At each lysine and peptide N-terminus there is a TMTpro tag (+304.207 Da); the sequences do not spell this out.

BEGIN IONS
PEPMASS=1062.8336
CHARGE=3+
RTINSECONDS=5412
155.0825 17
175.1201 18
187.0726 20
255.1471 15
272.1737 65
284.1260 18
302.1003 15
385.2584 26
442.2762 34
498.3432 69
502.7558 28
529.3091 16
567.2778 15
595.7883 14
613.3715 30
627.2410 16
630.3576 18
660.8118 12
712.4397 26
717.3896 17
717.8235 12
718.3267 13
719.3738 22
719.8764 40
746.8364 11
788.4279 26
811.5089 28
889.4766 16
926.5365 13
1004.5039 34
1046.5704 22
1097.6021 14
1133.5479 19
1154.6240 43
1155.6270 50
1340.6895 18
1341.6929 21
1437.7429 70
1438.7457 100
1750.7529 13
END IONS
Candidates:
1. HSTSATDEGEDGEEPGEGGNDVVDLLPR (99%)
Calculated mass: 3185.4557 Da | Backbone bonds with an ion: 22 of 27 | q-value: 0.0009 | Source protein: Cytoskeleton-associated protein 5 (Ckap5, A2AGT5) | Residues: 827-854 | Species: Mus musculus | Precursor neutral mass: 3185.479 Da
Peak identities:
* 155.0825 = internal PG
* 175.1201 = y_1
* 187.0726 = internal EG
* 255.1471 = y_2-NH3
* 272.1737 = y_2
* 284.1260 = internal EPG
* 302.1003 = internal DEG
* 385.2584 = y_3
* 442.2762 = b_1
* 498.3432 = y_4
* 502.7558 = b_7++
* 529.3091 = b_2
* 567.2778 = b_8++
* 595.7883 = b_9++
* 613.3715 = y_5
* 630.3576 = b_3
* 712.4397 = y_6
* 717.3896 = b_4
* 717.8235 = b_11++
* 718.3267 = b_11++ M+1
* 719.3738 = y_14++
* 788.4279 = b_5
* 811.5089 = y_7
* 889.4766 = b_6
* 926.5365 = y_8
* 1004.5039 = b_7
* 1097.6021 = y_10
* 1133.5479 = b_8
* 1154.6240 = y_11
* 1155.6270 = y_11 M+1
* 1340.6895 = y_13
* 1341.6929 = y_13 M+1
* 1437.7429 = y_14
* 1438.7457 = y_14 M+1

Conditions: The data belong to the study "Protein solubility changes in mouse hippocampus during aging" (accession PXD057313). Organism(s): Mus musculus. Experimental condition: run type: fraction series; material: hippocampus; fraction: 14. The peptides result from digestion with trypsin. Recorded with HCD fragmentation (instrument: Orbitrap Exploris 480).